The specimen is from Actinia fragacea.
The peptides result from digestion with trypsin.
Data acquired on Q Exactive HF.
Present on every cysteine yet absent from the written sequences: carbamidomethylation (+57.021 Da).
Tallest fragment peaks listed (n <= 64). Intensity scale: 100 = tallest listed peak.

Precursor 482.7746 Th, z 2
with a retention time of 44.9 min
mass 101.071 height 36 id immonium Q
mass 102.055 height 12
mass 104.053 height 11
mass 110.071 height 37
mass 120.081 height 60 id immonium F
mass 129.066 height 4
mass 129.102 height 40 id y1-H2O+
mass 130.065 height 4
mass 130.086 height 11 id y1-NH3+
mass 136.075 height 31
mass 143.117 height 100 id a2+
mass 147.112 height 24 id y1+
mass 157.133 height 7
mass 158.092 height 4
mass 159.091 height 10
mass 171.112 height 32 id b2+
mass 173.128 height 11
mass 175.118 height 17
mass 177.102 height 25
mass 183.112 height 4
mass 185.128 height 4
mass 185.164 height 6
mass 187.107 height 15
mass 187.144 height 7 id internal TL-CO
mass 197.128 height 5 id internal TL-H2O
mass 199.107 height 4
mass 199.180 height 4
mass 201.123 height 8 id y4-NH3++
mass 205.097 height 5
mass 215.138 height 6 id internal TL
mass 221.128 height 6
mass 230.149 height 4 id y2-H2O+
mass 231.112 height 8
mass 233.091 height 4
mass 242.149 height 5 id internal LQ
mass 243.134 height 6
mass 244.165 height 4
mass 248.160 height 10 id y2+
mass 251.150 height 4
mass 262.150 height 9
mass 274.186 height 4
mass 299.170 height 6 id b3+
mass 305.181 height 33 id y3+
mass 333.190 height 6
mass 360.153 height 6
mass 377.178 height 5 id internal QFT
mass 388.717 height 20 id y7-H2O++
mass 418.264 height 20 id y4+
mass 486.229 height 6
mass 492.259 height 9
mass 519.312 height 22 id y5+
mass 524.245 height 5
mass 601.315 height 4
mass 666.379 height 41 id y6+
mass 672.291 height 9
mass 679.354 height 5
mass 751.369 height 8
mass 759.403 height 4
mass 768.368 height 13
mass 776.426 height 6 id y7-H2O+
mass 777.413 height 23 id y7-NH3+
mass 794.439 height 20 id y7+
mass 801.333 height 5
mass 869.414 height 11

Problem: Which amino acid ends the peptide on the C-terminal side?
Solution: Lysine (K)

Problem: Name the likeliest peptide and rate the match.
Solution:
#1 GLQFTLGTK | 99%

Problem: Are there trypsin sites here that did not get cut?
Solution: Count: 0.